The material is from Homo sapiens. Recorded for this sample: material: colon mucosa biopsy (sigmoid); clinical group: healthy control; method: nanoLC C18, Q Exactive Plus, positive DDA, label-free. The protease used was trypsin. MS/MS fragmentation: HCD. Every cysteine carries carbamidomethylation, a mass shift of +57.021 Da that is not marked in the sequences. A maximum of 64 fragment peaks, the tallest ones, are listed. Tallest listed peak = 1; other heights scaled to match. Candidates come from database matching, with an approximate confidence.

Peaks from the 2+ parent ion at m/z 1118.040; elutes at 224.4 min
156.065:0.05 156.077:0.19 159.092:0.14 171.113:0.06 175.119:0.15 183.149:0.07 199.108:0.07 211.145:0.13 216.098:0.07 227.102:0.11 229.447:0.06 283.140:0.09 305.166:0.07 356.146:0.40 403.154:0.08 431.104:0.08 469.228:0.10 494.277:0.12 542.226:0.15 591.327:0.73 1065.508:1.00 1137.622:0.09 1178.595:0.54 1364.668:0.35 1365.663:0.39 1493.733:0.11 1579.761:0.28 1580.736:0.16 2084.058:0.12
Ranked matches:
#1 LPEEWSQWLGGSSWPGYVR at M+1 (90%)
Calculated mass: 2233.0593 Da
Intensity explained: 81%
Backbone bonds with an ion: 9 of 18
Precursor neutral mass: 2234.065 Da (M+1 peak)
Residues the ladder does not order: L1-P2, S6-Q7, G10-W14, G16-V18
Peak identities:
- 175.119: y1
- 494.277: y4
- 591.327: y5
- 1065.508: y10
- 1178.595: y11
- 1364.668: y12
- 1579.761: y14
- 211.145: b2
- 469.228: b4
- 183.149: a2
- 171.113: int. LG
- 199.108: int. PE-CO
- 216.098: int. SQ
- 227.102: int. PE
- 356.146: int. PEE
- 542.226: int. PEEW
- 159.092: imm W
- 1365.663: y12 isotope